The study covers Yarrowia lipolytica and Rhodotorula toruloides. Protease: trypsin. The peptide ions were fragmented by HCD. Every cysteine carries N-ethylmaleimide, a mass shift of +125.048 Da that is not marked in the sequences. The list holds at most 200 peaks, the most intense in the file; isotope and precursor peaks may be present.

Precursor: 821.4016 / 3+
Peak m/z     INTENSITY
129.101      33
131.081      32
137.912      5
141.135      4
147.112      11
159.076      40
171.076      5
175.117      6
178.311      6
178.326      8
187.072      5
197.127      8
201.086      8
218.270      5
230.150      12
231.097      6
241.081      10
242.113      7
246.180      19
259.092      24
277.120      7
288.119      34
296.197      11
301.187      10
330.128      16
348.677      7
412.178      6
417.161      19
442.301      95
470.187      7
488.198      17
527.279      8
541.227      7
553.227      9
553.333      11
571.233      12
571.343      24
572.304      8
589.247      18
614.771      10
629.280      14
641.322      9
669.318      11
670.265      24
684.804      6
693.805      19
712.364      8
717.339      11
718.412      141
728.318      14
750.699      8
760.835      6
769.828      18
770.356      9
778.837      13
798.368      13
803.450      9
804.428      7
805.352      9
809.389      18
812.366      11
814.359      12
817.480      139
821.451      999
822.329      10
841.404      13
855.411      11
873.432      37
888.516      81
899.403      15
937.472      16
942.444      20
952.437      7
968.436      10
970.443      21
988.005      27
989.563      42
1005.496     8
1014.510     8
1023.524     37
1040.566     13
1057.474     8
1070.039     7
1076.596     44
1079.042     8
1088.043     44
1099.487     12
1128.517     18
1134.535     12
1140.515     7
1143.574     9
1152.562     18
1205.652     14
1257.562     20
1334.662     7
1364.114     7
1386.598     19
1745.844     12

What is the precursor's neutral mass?
Evaluating 3 × (m/z − 1.00728) gives 2461.183 Da.

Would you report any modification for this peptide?
None to report.

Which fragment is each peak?
718.412 y_6, 817.480 y_7, 442.301 y_4, 888.516 y_8, 1088.043 y_20++, 1076.596 y_10, 989.563 y_9, 159.076 b_2, 1023.524 y_19++, 873.432 y_16++, 288.119 b_3, 129.101 y_1-H2O, 131.081 a_2, 988.005 y_18++, 571.343 y_5, 259.092 int. EE, 670.265 int. PQGEEE, 942.444 b_9, 1257.562 b_12, 246.180 y_2, 693.805 b_13++, 417.161 b_4, 1386.598 b_13, 1128.517 b_11, 589.247 b_6, 1152.562 y_21++, 488.198 b_5, 937.472 y_17++, 330.128 int. AEE, 1205.652 y_11, 728.318 b_14-H2O++, 629.280 b_12++, 778.837 b_15-H2O++, 230.150 int. TK, 571.233 b_6-H2O, 1745.844 y_16, 814.359 b_16-H2O++, 147.112 y_1, 717.339 b_7, 553.333 y_5-H2O, 296.197 int. PVV, 241.081 int. EE-H2O, 301.187 int. ATK, 197.127 int. PV, 1079.042 y_20-H2O++, 201.086 int. AE, 1014.510 y_19-H2O++, 277.120 int. FE, 541.227 int. PQGEE, 470.187 b_5-H2O, 231.097 int. EE-CO, 684.804 b_13-H2O++, 187.072 int. GE

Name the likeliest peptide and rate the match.
1) SAEEATKPQGEEESTAVFEPVVK [99%]

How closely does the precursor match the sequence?
The theoretical value, m/z 821.4026, yields a relative error of -1.2 ppm.

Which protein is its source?
Ran-specific GTPase-activating protein (Rt10032_c01g0061, A0A511K989, Rhodotorula toruloides), residues 2 to 24 (other genes whose proteins hold it: 2).

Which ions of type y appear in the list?
y1, y2, y4, y5, y6, y7, y8, y9, y10, y11, y16, y17, y18, y19, y20 and y21.

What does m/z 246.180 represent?
That peak, m/z 246.180, is y_2: the last 2 residues (VK), charge 1+.